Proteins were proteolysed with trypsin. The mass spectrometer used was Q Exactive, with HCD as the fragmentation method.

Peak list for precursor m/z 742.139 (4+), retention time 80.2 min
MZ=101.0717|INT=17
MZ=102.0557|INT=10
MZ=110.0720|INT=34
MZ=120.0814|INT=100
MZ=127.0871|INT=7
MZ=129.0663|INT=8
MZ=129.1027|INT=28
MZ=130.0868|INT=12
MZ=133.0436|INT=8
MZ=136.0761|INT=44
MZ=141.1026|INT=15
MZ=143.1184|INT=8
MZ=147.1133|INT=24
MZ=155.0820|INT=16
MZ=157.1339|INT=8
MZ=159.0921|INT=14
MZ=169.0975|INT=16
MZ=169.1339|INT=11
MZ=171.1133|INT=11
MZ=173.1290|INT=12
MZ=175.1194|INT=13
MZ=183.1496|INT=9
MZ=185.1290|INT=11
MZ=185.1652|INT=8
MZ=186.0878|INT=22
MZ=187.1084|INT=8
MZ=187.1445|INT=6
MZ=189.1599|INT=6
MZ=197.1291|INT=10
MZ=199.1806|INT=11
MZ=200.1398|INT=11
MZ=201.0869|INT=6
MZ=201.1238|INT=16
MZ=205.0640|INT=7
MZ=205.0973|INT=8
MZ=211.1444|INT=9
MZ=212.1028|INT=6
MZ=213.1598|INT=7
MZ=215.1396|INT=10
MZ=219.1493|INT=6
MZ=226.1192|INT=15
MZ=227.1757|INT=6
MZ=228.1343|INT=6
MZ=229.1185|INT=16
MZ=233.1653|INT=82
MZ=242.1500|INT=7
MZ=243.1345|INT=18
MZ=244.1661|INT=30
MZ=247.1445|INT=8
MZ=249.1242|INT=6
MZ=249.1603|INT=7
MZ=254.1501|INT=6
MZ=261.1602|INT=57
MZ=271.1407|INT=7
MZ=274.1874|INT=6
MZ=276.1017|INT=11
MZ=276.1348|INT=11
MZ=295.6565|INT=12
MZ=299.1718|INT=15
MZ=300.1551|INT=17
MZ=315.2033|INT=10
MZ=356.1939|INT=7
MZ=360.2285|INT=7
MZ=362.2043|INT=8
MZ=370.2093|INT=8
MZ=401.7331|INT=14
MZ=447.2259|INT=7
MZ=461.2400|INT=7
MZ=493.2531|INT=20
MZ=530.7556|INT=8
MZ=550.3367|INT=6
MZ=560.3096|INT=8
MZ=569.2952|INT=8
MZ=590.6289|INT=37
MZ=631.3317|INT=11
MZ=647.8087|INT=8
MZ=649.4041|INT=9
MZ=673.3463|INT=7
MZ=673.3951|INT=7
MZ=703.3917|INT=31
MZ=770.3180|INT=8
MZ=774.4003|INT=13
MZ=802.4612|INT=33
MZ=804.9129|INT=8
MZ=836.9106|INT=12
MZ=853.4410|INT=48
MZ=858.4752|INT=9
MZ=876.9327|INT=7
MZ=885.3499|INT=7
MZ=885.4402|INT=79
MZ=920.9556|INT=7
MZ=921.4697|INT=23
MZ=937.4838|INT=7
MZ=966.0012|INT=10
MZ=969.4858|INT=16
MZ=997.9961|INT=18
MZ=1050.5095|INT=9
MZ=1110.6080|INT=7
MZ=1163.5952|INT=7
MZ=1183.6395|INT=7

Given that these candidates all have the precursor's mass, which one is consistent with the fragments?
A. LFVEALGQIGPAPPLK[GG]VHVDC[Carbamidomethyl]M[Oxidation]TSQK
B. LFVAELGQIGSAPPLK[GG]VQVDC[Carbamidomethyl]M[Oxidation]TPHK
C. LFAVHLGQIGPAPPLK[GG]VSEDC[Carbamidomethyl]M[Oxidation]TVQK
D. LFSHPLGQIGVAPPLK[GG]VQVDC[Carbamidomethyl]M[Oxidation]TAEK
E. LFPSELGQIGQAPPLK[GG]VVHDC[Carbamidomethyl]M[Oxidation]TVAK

Pick A, LFVEALGQIGPAPPLK[GG]VHVDC[Carbamidomethyl]M[Oxidation]TSQK. Compare the matched b and y ions: 15 for A, 8 for B, 3 for C, 2 for D and 2 for E.

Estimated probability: 99%
Matched peaks: 120.0814 is imm F; 233.1653 is a2; 885.4402 is y14²⁺; 261.1602 is b2; 853.4410 is y14-CH4SO²⁺; 590.6289 is y14³⁺; 110.0720 is imm H; 129.1027 is y1-H2O; 147.1133 is y1; 997.9961 is y17²⁺; 300.1551 is int VEA; 101.0717 is imm Q; 969.4858 is y16²⁺; 226.1192 is int GPA; 299.1718 is int LGQ; 130.0868 is y1-NH3; 836.9106 is y13²⁺; 966.0012 is y17-CH4SO²⁺; 102.0557 is imm E; 649.4041 is int PPLK[GG]V; 858.4752 is b8; 560.3096 is b5; 362.2043 is y3; 133.0436 is imm C(cam); 804.9129 is y13-CH4SO²⁺; 770.3180 is y6; 370.2093 is int ALGQ; 920.9556 is y15²⁺; 447.2259 is int FVEA; 360.2285 is b3; 937.4838 is y16-CH4SO²⁺; 673.3951 is b6; 356.1939 is int GQIG; 876.9327 is y14-NH3²⁺; 885.3499 is y7; 242.1500 is int ALG; 550.3367 is int PPLK[GG]